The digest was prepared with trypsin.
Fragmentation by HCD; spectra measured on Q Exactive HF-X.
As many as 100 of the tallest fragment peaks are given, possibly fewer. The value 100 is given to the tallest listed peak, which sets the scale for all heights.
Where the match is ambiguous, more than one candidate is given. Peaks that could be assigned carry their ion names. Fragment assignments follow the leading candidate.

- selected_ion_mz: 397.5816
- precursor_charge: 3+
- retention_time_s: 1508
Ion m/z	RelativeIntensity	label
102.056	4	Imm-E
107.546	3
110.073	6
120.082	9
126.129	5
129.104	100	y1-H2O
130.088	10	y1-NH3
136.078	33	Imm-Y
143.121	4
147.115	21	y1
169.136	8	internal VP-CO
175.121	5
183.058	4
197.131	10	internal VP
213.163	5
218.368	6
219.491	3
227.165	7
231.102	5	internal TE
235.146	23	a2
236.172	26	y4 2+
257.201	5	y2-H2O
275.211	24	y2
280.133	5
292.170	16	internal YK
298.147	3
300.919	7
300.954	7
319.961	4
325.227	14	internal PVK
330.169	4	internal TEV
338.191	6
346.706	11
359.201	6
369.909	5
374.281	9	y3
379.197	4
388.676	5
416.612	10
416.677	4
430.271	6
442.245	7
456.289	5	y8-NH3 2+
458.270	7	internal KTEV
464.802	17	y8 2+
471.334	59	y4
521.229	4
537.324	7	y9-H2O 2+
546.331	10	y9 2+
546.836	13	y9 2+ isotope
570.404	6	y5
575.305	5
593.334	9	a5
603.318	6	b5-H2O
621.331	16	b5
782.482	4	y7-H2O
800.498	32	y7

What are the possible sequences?
1) VYKTEVPVKK, 0.99

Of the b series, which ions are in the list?
b5.

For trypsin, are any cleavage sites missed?
2, on the C-terminal side of K3 and K9.

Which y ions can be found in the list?
y1, y2, y3, y4, y5, y7, y8 and y9.

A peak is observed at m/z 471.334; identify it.
Peak at m/z 471.334, assigned y4: the last 4 residues (PVKK), charge 1+.